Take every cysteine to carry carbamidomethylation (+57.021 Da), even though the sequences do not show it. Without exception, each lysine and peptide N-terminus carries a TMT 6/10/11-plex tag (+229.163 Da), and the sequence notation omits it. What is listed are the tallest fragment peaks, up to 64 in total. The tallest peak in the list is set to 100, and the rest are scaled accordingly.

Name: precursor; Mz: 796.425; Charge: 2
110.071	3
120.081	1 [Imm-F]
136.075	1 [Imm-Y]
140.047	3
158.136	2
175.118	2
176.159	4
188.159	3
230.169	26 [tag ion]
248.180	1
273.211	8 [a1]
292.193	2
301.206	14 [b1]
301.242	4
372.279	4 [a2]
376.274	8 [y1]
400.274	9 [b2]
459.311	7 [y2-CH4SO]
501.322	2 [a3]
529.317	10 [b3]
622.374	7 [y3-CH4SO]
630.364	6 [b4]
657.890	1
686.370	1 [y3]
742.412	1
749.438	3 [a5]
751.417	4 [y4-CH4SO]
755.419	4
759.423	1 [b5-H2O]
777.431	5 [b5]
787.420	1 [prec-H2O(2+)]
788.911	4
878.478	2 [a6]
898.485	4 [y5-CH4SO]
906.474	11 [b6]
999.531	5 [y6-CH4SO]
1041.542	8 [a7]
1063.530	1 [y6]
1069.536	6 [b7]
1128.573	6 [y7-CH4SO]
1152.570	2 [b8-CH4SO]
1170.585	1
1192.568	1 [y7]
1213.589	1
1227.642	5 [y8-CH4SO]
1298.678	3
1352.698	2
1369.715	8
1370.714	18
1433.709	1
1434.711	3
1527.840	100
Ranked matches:
* AVETFEYM(+15.99)K, probability 99%
Formula: C67[13C]8H116N12[15N]2O21S
Theoretical neutral mass: 1590.8369 Da
Matched intensity: 50%
Cleavages seen: 8 of 8
Protein's organism: Nematostella vectensis
Measured neutral mass: 1590.835 Da

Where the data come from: Species sampled: Nematostella vectensis. Sample details: material: decellularized mesoglea (extracellular matrix). Proteins were subjected to digestion with trypsin. The instrument in this experiment was Q Exactive.